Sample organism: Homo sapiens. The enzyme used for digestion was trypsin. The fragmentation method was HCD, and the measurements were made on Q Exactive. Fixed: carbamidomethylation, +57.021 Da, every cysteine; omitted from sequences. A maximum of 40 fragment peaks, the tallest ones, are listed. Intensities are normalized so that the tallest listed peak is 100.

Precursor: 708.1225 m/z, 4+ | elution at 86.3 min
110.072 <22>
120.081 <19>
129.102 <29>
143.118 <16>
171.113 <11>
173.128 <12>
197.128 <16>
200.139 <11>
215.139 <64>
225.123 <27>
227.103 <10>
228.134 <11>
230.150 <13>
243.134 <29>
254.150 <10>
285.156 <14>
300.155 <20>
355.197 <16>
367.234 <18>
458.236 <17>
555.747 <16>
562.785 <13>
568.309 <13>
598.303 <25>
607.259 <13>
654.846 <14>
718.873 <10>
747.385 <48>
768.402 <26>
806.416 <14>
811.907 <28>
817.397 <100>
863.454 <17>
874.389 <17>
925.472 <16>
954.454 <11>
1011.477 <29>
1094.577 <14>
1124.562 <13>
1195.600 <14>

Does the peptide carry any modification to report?
No reportable modification.

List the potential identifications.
{"ELGLNPEKVNIEGGAIALGHPLGASGCR": "secure, 99%"}

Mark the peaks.
110.07  imm(H)
143.12  internal LG-CO
171.11  internal LG
200.14  internal LN-CO
215.14  a2
225.12  b2-H2O
227.10  internal PE
228.13  internal LN
243.13  b2
285.16  internal GLN
300.16  b3
355.20  internal PEK
562.79  y11++
568.31  internal PEKVN
598.30  y12++
607.26  y6
654.85  y13++
718.87  y15++
747.39  y16++
768.40  y23+++
806.42  y24+++
811.91  y17++
817.40  y8
863.45  b8-H2O
925.47  y19++
954.45  y9
1011.48  y10
1094.58  b10
1124.56  y11
1195.60  y12